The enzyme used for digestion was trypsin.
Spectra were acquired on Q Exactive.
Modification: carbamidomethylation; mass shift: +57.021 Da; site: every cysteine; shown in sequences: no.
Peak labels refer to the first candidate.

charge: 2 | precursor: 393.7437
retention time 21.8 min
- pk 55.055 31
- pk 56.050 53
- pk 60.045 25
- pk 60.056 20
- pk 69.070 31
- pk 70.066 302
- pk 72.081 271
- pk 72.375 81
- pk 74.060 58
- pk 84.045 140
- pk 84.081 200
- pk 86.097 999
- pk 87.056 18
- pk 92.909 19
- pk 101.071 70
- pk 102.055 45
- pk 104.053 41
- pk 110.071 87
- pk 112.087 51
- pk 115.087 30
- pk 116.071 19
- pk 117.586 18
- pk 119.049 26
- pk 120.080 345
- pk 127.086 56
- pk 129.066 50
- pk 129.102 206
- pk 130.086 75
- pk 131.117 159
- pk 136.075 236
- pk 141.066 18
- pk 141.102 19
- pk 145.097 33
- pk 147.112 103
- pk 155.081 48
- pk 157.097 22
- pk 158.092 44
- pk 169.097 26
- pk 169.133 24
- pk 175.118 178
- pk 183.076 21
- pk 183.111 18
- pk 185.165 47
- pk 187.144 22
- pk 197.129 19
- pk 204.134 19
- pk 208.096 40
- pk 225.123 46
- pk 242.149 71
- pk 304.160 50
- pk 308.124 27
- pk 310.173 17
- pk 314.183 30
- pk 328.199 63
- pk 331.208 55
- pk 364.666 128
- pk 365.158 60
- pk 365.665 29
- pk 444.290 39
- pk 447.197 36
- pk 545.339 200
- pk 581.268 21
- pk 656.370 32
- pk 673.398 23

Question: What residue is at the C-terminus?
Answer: Arginine, i.e. R.

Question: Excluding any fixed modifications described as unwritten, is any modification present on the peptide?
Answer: No.

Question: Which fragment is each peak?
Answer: [(175.118, "y1"), (331.208, "y3"), (444.290, "y4"), (545.339, "y5"), (673.398, "y6"), (242.149, "b2"), (158.092, "y1-NH3"), (314.183, "y3-NH3"), (656.370, "y6-NH3"), (328.199, "y6-H2O(2+)"), (225.123, "b2-NH3"), (72.081, "imm(V)"), (74.060, "imm(T)"), (84.045, "imm(Q-NH3)"), (86.097, "imm(L/I)"), (101.071, "imm(Q)"), (112.087, "imm(R-NH3)")]

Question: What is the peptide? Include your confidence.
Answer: LQTIGVR [high, 95%]

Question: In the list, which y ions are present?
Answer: y1, y3, y4, y5 and y6.

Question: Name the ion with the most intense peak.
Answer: The ion imm(L/I) gives the peak at m/z 86.097; it corresponds to the immonium ion of leucine or isoleucine.